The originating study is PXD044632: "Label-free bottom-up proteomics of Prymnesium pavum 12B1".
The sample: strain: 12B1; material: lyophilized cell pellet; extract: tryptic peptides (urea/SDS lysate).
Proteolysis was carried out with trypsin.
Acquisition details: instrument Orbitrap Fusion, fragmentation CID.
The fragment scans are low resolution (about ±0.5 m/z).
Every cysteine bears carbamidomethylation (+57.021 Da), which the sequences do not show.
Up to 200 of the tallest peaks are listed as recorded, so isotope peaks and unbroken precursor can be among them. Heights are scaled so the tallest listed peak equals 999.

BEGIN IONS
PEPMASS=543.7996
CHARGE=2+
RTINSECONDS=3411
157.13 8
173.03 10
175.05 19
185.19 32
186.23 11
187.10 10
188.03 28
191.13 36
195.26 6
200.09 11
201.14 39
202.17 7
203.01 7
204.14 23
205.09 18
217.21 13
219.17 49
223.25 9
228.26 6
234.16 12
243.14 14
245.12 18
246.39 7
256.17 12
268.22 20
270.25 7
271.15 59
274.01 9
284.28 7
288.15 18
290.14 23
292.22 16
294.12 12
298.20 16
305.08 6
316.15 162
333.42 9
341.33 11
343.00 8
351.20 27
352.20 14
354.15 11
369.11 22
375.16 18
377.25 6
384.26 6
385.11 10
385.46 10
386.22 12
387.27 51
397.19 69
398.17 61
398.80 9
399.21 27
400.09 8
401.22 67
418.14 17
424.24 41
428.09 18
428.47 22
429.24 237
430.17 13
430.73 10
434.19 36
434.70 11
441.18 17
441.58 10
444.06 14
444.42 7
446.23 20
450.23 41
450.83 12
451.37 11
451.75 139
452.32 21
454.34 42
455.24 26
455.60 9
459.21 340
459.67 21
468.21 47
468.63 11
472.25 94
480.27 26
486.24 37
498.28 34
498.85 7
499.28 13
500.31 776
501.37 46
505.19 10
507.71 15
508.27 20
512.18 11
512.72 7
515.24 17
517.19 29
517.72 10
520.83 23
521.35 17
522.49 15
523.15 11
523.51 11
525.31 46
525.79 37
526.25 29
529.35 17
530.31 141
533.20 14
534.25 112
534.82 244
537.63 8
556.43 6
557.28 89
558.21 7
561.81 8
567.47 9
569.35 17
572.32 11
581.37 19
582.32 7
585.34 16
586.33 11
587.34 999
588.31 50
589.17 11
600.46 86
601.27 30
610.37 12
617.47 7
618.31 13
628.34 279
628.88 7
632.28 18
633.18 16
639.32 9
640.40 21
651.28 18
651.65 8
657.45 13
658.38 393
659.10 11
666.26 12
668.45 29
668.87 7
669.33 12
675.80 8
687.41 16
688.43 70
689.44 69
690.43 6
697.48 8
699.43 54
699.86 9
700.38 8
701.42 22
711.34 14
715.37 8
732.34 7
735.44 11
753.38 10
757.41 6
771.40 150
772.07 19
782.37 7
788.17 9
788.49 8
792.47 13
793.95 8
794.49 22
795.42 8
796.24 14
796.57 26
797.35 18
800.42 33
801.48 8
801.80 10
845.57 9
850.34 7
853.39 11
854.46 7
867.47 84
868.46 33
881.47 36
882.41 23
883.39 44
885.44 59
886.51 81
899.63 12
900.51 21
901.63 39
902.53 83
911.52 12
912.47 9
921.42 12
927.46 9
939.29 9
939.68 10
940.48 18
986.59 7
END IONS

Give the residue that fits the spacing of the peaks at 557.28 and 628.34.
The distance between the peaks is 71.06, which fits the residue mass of alanine (A), 71.04.

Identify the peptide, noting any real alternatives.
ALMLAGAPGTGK
Match confidence: 0.99
Also possible: none close

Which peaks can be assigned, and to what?
185.19 b2, 204.14 y2, 316.15 b3, 401.22 a4, 429.24 b4, 430.17 b4 13C, 451.75 y10++, 459.21 y5, 472.25 a5, 500.31 b5, 501.37 b5 13C, 508.27 y11++, 530.31 y6, 534.82 p-H2O++, 557.28 b6, 558.21 b6 13C, 587.34 y7, 588.31 y7 13C, 628.34 b7, 640.40 y8-H2O, 658.38 y8, 771.40 y9, 883.39 b10, 885.44 y10-NH3, 902.53 y10